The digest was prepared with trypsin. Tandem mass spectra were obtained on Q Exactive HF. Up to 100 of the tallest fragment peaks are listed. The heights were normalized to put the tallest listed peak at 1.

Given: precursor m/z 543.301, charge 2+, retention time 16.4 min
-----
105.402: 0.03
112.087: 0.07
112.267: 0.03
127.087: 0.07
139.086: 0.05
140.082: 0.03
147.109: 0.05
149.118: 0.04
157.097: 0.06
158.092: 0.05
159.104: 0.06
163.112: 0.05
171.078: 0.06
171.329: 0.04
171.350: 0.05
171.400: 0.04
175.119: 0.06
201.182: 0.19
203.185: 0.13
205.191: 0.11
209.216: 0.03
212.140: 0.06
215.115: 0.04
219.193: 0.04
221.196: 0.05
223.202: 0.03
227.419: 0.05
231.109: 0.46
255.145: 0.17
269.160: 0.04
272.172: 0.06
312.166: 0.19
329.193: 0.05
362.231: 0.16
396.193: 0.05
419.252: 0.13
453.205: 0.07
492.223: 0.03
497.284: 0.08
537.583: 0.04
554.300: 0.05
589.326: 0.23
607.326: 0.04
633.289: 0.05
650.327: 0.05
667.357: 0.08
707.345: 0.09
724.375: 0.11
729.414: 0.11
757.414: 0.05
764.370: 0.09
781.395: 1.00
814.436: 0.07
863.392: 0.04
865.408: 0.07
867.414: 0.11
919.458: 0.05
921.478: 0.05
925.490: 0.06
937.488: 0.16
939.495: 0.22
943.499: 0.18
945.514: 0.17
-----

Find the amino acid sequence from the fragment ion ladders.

Precursor m/z 543.301 at 2+ works out to 1084.587 Da neutral mass.

y series (read from the C-terminus; start 19.018, water plus a proton):
y1 175.119: +156.101 = R
y2 272.172: +97.053 = P
y3 329.193: +57.021 = G
y5 497.284: +168.091 = a gap that may be A + P (this step gives no order)
y6 554.300: +57.016 = G
y7 667.357: +113.057 = P(+15.99)
y8 724.375: +57.018 = G
Last y -> MH+ (whole peptide): 361.22 = G with the terminal +304.21

b ladder as read from the N-terminus, with a proton (1.007) as the base:
b1 362.231: +361.224 = G with the terminal +304.21
b2 419.252: +57.021 = G
b 589.326: +170.074 = a gap (residues unknown)
b 757.414: +168.088 = a gap that may be A + P (this step gives no order)
b 814.436: +57.022 = G
From the final b ion to the whole peptide (MH+ minus water): 253.15 = a gap that may be P + R (this step gives no order)

Putting the steps together: [iTRAQ8plex]-GGP[Oxidation]G<168.088>GPR. This is not a full sequence.

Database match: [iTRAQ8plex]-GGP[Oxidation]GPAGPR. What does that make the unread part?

- PA: calculated 168.090, observed 168.088
Its calculated mass is 1084.593 Da, and the precursor gives 1084.587.

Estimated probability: 0.90
Peak identities:
imm. R-17	112.09
y1-17	158.09
y1	175.12
y2-17	255.15
y2	272.17
y3-17	312.17
y3	329.19
b1	362.23
b2	419.25
y5	497.28
y6	554.30
b4	589.33
y7-17	650.33
y7	667.36
y8-17	707.35
y8	724.38
b6	757.41
b7	814.44